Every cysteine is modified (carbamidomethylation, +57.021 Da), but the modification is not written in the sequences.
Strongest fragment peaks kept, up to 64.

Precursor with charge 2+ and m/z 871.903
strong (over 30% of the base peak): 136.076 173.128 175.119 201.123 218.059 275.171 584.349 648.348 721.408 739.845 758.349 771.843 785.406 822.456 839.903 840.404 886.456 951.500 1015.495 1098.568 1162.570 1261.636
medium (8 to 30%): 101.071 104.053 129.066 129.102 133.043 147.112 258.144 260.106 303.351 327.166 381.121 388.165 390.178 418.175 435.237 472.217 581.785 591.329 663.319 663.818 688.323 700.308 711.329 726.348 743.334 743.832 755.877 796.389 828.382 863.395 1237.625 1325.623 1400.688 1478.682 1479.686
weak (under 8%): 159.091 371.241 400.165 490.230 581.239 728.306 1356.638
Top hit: SLGCYFETHGGVM[Oxidation]IR (prob. 99%)
Mods: oxidation on M13 | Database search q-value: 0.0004 | Residues the ladder does not order: G11-V12, M13-I14
Identified fragments: parent-CH4SO 2+ 13C = 840.404, y6 = 648.348, y10-CH4SO = 1098.568, y7 = 785.406, parent-CH4SO 2+ = 839.903, y8-CH4SO = 822.456, a2 = 173.128, y7-CH4SO = 721.408, y8 = 886.456, y6-CH4SO = 584.349, y9 = 1015.495, y13 2+ = 771.843, y13-CH4SO 2+ = 739.845, y9-CH4SO = 951.500, immonium Y = 136.076, y1 = 175.119, y10 = 1162.570, y11-CH4SO = 1261.636, b2 = 201.123, int. GC = 218.059, b3 = 258.144, b4 = 418.175, y11 = 1325.623, immonium C(cam) = 133.043, y10 2+ = 581.785, int. GCY = 381.121, y12 2+ 13C = 743.832, a4 = 390.178, y13-CH4SO 13C = 1479.686, y5 = 591.329, y12 2+ = 743.334, y13-CH4SO = 1478.682, y11 2+ 13C = 663.818, y3 = 435.237, y14 2+ = 828.382, y11 2+ = 663.319, y14-CH4SO 2+ = 796.389, y12-CH4SO 2+ = 711.329, immonium M = 104.053, a6 = 700.308, parent-NH3 2+ = 863.395, y3-CH4SO = 371.241, b5 = 581.239, b4-H2O = 400.165, b6 = 728.306

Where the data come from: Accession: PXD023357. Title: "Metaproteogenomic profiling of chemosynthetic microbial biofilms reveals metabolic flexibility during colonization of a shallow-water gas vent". The sample: organism: microbial mat metagenome (Epsilon- and Gammaproteobacteria); material: filamentous microbial biofilm; setting: shallow-water marine gas vent, about 3 m depth; extract: total protein, Laemmli buffer and urea, in-gel trypsin digest; method: label-free nanoLC-MS/MS, C18, Q Exactive HF, data-dependent acquisition. Digestion enzyme: trypsin.